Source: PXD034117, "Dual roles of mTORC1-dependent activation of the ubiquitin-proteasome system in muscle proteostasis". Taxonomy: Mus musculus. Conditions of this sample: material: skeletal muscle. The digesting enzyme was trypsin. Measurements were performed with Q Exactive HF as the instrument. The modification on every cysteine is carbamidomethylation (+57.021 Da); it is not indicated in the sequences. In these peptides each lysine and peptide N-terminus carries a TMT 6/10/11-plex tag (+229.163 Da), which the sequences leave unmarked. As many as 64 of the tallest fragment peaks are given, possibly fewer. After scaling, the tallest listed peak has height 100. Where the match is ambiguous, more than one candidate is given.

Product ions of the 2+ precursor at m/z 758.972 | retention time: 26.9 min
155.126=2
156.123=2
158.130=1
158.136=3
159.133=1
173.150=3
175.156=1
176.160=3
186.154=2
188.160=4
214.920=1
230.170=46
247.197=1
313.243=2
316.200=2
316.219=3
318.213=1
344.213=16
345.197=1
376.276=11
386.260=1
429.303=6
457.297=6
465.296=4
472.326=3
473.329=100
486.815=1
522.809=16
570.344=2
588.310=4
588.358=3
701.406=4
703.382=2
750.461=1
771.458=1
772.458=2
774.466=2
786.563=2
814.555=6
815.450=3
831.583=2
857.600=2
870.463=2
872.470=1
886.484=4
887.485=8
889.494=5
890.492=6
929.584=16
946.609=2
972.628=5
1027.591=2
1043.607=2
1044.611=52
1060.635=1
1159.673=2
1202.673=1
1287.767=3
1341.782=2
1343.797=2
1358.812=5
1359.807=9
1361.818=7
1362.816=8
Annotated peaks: 376.276 = y1 +K | 473.329 = y2 +P | 588.358 = y3 +D | 703.382 = y4 +D | 1060.635 = y5 +K | 344.213 = b1 +N | 457.297 = b2 +I | 814.555 = b3 +K | 929.584 = b4 +D | 465.296 = b4^2+ | 1044.611 = b5 +D | 522.809 = b5^2+ | 570.344 = y3-H2O | 1043.607 = y5-NH3 | 1027.591 = b5-NH3 | 316.219 = a1 | 429.303 = a2 | 786.563 = a3 | 750.461 = parent-NH3^2+ | 701.406 = int(IKDD) | 230.170 = tag ion
Peptide: NIKDDPK, probability 0.99
Modifications: only the fixed ones
Chemical formula: C59[13C]12H120N13[15N]3O19
Explained intensity: 71%
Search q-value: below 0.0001
Protein match: Nebulin (Neb, A0A571BF58)
Protein's organism: Mus musculus
Observed mass: 1515.929 Da
Stretches of unproven order: none